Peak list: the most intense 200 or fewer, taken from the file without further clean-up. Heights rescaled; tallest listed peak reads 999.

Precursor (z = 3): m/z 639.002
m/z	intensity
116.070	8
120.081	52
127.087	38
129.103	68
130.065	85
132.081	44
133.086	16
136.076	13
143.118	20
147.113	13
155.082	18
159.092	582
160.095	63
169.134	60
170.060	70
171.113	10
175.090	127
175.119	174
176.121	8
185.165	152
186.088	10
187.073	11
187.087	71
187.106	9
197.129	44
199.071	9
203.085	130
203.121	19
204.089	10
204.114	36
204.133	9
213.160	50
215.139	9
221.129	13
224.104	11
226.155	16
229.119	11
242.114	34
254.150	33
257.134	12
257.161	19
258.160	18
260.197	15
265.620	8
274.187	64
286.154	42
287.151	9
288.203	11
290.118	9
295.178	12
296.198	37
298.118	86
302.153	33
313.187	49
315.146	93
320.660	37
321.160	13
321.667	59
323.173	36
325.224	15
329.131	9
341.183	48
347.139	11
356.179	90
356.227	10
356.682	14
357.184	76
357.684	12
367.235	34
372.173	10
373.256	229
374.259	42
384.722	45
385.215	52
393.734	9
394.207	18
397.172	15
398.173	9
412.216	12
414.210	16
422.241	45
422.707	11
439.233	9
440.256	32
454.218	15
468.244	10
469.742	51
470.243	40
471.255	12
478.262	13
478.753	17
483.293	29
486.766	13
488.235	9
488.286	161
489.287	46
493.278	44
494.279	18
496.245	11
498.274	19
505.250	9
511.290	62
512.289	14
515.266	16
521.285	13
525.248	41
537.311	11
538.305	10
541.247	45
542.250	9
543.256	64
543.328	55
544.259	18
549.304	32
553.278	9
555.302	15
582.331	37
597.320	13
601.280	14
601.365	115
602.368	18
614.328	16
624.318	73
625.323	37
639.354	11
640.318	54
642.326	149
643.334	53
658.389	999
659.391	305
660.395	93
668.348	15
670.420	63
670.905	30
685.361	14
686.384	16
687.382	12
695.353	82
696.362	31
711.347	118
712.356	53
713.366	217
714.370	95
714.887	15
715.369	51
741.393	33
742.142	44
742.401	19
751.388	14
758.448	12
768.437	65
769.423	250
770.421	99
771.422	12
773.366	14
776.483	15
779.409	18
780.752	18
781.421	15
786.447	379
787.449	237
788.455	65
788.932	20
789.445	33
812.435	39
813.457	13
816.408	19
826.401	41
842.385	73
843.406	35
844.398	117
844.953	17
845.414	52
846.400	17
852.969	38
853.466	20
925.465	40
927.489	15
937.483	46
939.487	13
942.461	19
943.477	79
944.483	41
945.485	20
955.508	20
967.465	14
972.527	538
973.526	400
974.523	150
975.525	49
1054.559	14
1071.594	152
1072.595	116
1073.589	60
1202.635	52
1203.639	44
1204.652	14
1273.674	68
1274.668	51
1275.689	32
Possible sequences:
1. MASGPVVAMVWQGLDVVR (0.99)
PTMs: none
Theoretical neutral mass: 1913.9856 Da
Order taken from the database: M1-A2, P5-V6
Peaks accounted for:
m/z 658.389: y6
m/z 159.092: W immonium
m/z 972.527: y8
m/z 973.526: y8 iso1
m/z 786.447: y7
m/z 659.391: y6 iso1
m/z 769.423: y7-17
m/z 787.449: y7 iso1
m/z 373.256: y3
m/z 713.366: b8
m/z 175.119: y1
m/z 488.286: y4
m/z 1071.594: y9
m/z 974.523: y8 iso2
m/z 642.326: b7
m/z 203.085: b2
m/z 175.090: a2
m/z 844.398: b9
m/z 1072.595: y9 iso1
m/z 601.365: y5
m/z 770.421: y7-17 iso1
m/z 714.370: b8 iso1
m/z 660.395: y6 iso2
m/z 315.146: internal WQ
m/z 695.353: b8-18
m/z 943.477: b10
m/z 624.318: b7-18
m/z 1273.674: y11
m/z 788.455: y7 iso2
m/z 768.437: y7-18
m/z 543.256: b6
m/z 274.187: y2
m/z 160.095: W immonium iso1
m/z 169.134: internal PV-28
m/z 643.334: b7 iso1
m/z 385.215: y7-17^2
m/z 1202.635: y10
m/z 715.369: b8 iso2
m/z 1274.668: y11 iso1
m/z 975.525: y8 iso3
m/z 341.183: internal SGPV
m/z 489.287: y4 iso1
m/z 384.722: y7-18^2
m/z 197.129: internal PV
m/z 1203.639: y10 iso1
m/z 374.259: y3 iso1
m/z 286.154: internal VW
m/z 826.401: b9-18
m/z 944.483: b10 iso1
m/z 525.248: b6-18
m/z 925.465: b10-18
m/z 127.087: internal GP-28
m/z 296.198: internal PVV
m/z 625.323: b7-18 iso1
m/z 242.114: internal SGP
m/z 367.235: internal PVVA
m/z 302.153: internal VAM
m/z 254.150: internal GPV
m/z 696.362: b8-18 iso1
m/z 955.508: y8-17
m/z 143.118: internal VA-28
m/z 945.485: b10 iso2
m/z 498.274: internal PVVAM
m/z 816.408: a9
m/z 257.161: y2-17
m/z 544.259: b6 iso1
m/z 155.082: internal GP
m/z 602.368: y5 iso1
m/z 258.160: internal VW-28
m/z 515.266: a6
m/z 1204.652: y10 iso2
m/z 1054.559: y9-17
m/z 486.766: y8^2
m/z 771.422: y7-17 iso2
m/z 471.255: y4-17
m/z 229.119: internal LD
m/z 224.104: internal SGP-18
m/z 347.139: b4
m/z 186.088: internal QG
m/z 356.227: y3-17
m/z 204.089: b2 iso1
m/z 171.113: internal VA
m/z 488.235: internal AMVW
m/z 290.118: b3
m/z 329.131: b4-18
m/z 287.151: internal WQ-28
m/z 176.121: y1 iso1

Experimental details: The biological source of the sample is Homo sapiens. Fragmentation technique: HCD.